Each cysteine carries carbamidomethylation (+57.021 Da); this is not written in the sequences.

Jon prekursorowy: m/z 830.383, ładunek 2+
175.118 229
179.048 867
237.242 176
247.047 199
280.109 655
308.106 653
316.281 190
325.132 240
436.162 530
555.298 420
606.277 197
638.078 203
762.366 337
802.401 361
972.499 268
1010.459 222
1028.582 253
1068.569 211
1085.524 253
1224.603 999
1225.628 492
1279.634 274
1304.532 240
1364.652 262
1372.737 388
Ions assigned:
- 179.048: y1 +C
- 1224.603: y11
- 308.106: b2 +CF
- 436.162: b3 +Q
- 1279.634: b11
- 280.109: a2
Proposed sequence: CFQPPIHQSLATTC
How sure: fairly high, 90%
Calculated monoisotopic mass: 1658.7545 Da
Protein: Cytoplasmic FMR1-interacting protein 2 (CYFIP2, Q96F07)
Species: Homo sapiens
Residues the ladder does not order: C1-F2, P4-A11

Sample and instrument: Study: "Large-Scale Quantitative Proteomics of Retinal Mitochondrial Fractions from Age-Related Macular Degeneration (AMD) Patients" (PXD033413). This sample is of Homo sapiens origin. Conditions of this sample: material: retinal pigment epithelium, organelle-enriched fraction; clinical group: no AMD (Minnesota Grading System stage 1). Digestion: trypsin. Acquisition instrument: Orbitrap Fusion Lumos.